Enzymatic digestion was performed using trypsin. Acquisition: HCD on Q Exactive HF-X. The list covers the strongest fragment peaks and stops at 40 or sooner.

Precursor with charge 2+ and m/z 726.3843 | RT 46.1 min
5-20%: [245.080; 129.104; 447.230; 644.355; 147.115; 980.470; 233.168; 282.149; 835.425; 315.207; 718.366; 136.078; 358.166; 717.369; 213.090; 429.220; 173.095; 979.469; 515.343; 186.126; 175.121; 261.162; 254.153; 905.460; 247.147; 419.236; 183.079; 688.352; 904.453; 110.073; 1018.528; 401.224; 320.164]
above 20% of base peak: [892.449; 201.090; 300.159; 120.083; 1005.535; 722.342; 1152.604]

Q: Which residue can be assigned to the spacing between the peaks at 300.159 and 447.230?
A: Delta = 147.071; match: phenylalanine (F) (residue mass 147.068).

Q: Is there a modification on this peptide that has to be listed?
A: No, none to report.

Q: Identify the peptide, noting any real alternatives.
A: EAVFIGISNSGETK (99%)

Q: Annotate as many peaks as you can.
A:
m/z 892.449: y9
m/z 201.090: b2
m/z 300.159: b3
m/z 120.083: immonium F
m/z 1005.535: y10
m/z 722.342: y7
m/z 1152.604: y11
m/z 129.104: y1-H2O
m/z 447.230: b4
m/z 147.115: y1
m/z 233.168: internal-FI-CO
m/z 282.149: b3-H2O
m/z 835.425: y8
m/z 429.220: b4-H2O
m/z 173.095: a2
m/z 261.162: internal-FI
m/z 247.147: internal-VF
m/z 419.236: a4
m/z 183.079: b2-H2O
m/z 1018.528: b10